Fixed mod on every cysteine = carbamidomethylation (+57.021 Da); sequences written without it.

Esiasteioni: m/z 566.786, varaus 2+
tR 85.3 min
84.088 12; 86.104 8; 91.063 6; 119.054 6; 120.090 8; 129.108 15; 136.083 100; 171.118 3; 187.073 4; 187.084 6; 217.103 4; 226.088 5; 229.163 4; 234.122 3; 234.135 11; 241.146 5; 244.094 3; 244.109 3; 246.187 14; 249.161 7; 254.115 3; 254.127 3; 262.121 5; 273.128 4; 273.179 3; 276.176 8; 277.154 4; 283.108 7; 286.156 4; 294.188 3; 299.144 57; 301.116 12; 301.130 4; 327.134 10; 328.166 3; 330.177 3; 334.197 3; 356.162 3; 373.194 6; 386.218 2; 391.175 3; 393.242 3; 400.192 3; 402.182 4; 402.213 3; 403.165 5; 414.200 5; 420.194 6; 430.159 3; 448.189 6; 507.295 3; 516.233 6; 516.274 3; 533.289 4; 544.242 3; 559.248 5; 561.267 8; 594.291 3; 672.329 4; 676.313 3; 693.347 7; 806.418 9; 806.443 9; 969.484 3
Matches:
#1 YYLGENFKV: almost certain, 99%
Modified residues: none
Calculated monoisotopic mass: 1131.5601 Da
Marked peaks:
229.16 y2-NH3
246.19 y2
283.11 int GEN-H2O
299.14 a2
301.12 int GEN
327.13 b2
393.24 y3
414.20 int LGEN
448.19 int GENF
507.30 y4
676.31 y6-NH3
693.35 y6
806.44 y7
969.48 y8

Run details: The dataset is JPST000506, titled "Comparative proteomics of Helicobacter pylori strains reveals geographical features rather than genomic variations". Experimental condition: organism: Helicobacter pylori. Proteins were cut into peptides with trypsin.